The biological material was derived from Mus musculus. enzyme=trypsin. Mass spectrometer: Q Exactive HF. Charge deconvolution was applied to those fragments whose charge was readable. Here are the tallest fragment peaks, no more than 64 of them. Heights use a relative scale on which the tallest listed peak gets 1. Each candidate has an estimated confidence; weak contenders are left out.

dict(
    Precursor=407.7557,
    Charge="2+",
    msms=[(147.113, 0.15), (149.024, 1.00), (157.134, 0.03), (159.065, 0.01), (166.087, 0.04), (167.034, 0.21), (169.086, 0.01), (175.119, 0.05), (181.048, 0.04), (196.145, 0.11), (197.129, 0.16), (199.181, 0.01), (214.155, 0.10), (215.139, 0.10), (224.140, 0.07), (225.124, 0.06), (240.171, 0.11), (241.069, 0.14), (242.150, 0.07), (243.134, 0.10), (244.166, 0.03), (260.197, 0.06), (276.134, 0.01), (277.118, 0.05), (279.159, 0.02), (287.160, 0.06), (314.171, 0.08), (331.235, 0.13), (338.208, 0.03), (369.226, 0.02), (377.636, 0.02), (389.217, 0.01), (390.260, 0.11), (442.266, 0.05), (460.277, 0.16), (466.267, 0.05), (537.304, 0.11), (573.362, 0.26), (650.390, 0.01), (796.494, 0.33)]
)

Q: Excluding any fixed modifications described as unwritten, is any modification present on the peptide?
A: None.

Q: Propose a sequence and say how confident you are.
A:
  QILEALK, near certain

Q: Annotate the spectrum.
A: y1 147.113, a2 214.155, b2-H2O 224.140, b2-NH3 225.124, b2 242.150, y2 260.197, internal LEA 314.171, y3 331.235, b3-NH3 338.208, y4-H2O 442.266, y4 460.277, b4-H2O 466.267, b5-H2O 537.304, y5 573.362, b6-H2O 650.390

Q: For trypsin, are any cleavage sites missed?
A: Zero missed sites.